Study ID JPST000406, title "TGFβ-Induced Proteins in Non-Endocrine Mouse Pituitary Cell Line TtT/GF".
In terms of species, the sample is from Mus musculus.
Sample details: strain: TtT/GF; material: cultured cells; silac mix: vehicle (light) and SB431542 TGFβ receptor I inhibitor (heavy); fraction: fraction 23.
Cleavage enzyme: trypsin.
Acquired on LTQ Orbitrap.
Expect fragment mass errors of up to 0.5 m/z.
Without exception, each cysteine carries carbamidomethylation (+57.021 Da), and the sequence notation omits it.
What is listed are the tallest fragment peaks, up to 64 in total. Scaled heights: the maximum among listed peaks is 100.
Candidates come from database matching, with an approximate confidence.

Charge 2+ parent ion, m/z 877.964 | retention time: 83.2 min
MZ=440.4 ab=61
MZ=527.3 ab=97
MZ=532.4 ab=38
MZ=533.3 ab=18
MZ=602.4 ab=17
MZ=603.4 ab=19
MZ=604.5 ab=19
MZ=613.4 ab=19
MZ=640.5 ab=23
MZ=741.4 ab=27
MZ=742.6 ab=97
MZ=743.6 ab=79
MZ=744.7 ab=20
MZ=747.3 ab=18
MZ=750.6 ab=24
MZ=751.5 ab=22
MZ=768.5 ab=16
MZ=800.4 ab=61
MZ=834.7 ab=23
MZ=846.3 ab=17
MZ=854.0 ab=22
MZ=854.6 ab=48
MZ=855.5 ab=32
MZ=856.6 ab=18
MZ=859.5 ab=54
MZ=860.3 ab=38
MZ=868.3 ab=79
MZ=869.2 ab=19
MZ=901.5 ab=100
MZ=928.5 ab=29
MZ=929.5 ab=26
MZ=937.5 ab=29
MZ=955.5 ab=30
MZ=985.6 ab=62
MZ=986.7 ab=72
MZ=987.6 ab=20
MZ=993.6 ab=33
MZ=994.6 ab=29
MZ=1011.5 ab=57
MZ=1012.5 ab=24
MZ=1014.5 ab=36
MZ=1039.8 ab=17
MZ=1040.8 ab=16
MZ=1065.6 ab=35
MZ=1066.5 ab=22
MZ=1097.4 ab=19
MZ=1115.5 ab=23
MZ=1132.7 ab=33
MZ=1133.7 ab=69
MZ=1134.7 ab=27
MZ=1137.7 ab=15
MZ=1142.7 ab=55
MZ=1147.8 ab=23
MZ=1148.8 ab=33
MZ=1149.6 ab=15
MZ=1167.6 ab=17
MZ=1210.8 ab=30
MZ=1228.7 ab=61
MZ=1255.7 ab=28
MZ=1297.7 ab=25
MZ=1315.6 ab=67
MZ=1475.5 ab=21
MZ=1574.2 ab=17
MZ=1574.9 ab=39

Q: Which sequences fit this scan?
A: ISDALLQLTCISCVR[Label:13C(6)], secure, 99%

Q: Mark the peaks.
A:
y3	440.4
y4	527.3
b6	613.4
b7	741.4
y6	800.4
b8	854.6
b8+i	855.5
y7	901.5
b9-H2O	937.5
b9	955.5
y8	1014.5
b10	1115.5
y9	1142.7
b11-H2O	1210.8
b11	1228.7
y10	1255.7
b12-H2O	1297.7
b14	1574.9

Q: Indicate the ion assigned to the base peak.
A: For m/z 901.5, the assignment is y7: the last 7 residues (TCISCVR), charge 1+.

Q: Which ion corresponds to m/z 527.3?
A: The peak at m/z 527.3 is y4: the last 4 residues (SCVR), charge 1+.

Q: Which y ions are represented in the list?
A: y3, y4, y6, y7, y8, y9 and y10.